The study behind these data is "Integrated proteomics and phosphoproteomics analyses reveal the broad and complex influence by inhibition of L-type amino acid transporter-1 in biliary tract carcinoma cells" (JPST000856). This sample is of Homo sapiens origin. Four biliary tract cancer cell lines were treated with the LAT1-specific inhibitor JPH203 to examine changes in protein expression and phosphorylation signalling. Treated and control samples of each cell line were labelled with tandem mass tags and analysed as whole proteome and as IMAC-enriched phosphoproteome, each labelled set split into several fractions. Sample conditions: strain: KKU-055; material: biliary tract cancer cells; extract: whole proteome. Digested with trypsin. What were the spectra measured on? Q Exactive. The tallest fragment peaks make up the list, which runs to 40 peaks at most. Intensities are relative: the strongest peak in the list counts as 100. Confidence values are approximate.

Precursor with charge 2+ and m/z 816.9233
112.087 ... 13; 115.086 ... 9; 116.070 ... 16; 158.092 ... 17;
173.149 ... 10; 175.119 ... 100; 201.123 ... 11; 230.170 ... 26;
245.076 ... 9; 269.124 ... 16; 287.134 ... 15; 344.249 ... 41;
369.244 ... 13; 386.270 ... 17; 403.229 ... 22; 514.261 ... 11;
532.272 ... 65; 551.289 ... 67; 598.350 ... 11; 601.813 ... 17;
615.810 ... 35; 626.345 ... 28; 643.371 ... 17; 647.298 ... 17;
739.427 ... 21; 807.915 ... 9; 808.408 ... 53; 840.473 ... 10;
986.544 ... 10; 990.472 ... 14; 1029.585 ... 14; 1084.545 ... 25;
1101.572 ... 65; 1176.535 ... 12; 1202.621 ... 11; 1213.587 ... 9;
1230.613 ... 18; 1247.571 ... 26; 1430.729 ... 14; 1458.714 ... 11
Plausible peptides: {"[+229.1629]-RAGELTEDEVER": 0.99}
Mods: a TMT 6/10/11-plex tag on the N-terminus | Chemical formula: C64[13C]4H114N19[15N]O26 | Calculated monoisotopic mass: 1631.8318 Da | Matched intensity: 83% | Source protein: Small ribosomal subunit protein uS13 (RPS18, P62269) | Species: Homo sapiens | Precursor neutral mass: 1631.832 Da
Ions assigned:
175.119 → y1
551.289 → b8 2+
1101.572 → b8
532.272 → y4
808.408 → prec-NH3 2+
615.810 → b9 2+
626.345 → b4-NH3
1247.571 → y11
230.170 → intact tag
1084.545 → b8-NH3
403.229 → y3
739.427 → b5-NH3
1230.613 → b9
647.298 → y5
386.270 → b1
158.092 → y1-NH3
643.371 → b4
287.134 → y2-NH3
990.472 → y8
1430.729 → a11
112.087 → immonium R-NH3
1176.535 → y10
1202.621 → a9
1458.714 → b11
514.261 → y4-H2O
986.544 → b7
840.473 → b6-NH3
1213.587 → b9-NH3
807.915 → prec-H2O 2+
245.076 → internal ED